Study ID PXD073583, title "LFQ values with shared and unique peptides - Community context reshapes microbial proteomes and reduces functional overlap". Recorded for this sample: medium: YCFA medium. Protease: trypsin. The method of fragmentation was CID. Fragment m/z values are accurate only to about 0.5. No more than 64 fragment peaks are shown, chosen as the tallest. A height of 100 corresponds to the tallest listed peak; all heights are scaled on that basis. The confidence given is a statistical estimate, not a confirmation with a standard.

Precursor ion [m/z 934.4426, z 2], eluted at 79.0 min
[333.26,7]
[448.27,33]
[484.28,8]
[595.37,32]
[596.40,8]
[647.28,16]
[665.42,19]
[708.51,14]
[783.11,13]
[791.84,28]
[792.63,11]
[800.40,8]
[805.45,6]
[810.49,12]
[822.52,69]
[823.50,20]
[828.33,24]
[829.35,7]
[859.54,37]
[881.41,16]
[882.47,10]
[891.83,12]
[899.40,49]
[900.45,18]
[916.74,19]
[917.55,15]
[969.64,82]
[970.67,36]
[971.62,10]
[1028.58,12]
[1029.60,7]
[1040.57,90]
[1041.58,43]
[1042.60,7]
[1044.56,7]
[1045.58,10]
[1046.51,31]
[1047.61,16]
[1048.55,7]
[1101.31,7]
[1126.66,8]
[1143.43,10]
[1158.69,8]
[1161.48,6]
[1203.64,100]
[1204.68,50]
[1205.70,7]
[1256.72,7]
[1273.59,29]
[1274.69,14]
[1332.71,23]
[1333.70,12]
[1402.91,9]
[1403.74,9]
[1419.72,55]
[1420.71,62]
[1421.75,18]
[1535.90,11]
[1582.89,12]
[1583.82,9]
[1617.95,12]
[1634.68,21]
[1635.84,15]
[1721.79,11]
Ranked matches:
- DGLYSEYAFNLFDVSK (99%)
Modified residues: none | Molecular formula: C87H122N18O28 | Theoretical neutral mass: 1866.8676 Da | Precursor mass error: +1.6 ppm | Explained intensity: 84% | Backbone bonds with an ion: 13 of 15 | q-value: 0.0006 | Observed mass: 1866.871 Da | Residues whose order the peaks leave open: D1-L3
Labelled peaks: y3 at 333.26 | y4 at 448.27 | y5 at 595.37 | y5 iso1 at 596.40 | b6-18 at 647.28 | b6 at 665.42 | y6 at 708.51 | y13-18^2+ at 783.11 | y13^2+ at 791.84 | a7 at 800.40 | y7-17 at 805.45 | b7-18 at 810.49 | y7 at 822.52 | y7 iso1 at 823.50 | b7 at 828.33 | b7 iso1 at 829.35 | b8-18 at 881.41 | b8-18 iso1 at 882.47 | b8 at 899.40 | b8 iso1 at 900.45 | y8 at 969.64 | y8 iso1 at 970.67 | y9 at 1040.57 | y9 iso1 at 1041.58 | b9 at 1046.51 | b9 iso1 at 1047.61 | b10-17 at 1143.43 | y10 at 1203.64 | y10 iso1 at 1204.68 | b11-17 at 1256.72 | b11 at 1273.59 | b11 iso1 at 1274.69 | y11 at 1332.71 | y11 iso1 at 1333.70 | b12-17 at 1403.74 | y12 at 1419.72 | b12 at 1420.71 | b12 iso1 at 1421.75 | y13 at 1582.89 | y13 iso1 at 1583.82 | b14 at 1634.68 | b14 iso1 at 1635.84 | b15 at 1721.79